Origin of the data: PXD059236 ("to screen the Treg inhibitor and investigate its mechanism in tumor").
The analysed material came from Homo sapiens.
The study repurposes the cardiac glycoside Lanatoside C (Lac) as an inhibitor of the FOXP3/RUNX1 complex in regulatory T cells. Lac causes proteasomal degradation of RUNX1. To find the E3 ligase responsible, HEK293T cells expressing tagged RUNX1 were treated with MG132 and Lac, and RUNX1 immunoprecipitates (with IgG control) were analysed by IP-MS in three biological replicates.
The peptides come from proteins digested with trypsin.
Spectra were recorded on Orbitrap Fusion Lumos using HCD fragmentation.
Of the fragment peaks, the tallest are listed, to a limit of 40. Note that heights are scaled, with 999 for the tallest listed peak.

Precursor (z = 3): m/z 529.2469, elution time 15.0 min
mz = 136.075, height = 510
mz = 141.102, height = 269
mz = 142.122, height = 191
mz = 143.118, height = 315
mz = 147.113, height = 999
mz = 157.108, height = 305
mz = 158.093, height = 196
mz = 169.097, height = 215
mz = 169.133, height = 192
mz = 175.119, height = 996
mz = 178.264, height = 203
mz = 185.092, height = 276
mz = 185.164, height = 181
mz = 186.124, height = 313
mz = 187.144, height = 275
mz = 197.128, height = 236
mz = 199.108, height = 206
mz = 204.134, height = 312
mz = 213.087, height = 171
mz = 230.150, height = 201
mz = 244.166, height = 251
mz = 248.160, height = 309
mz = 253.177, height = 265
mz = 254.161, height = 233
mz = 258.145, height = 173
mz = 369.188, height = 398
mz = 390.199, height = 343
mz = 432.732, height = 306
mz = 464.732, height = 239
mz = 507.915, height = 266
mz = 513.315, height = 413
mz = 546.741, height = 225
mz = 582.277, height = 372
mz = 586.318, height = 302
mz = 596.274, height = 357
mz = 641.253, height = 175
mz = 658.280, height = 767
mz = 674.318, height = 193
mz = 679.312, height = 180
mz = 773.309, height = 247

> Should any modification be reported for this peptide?
Yes, as follows: oxidation on M11.

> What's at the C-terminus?
Lysine, K.

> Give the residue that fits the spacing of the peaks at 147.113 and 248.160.
The observed gap, 101.047, agrees with the residue mass of threonine (T), 101.048.

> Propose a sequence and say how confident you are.
RPDSSDDRYVM(ox)TK
How sure: 99%

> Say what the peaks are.
y1+	147.113
y2+	248.160
y7++	464.732
b2+	254.161
b3+	369.188
b6+	658.280
b7+	773.309
b9++	546.741
b10++	596.274
y2-H2O+	230.150
y7-CH4SO++	432.732
b6-NH3+	641.253
p-CH4SO+++	507.915
imm. Y	136.075

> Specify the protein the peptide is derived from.
Zinc finger RNA-binding protein (ZFR, Q96KR1), residues 718 to 730.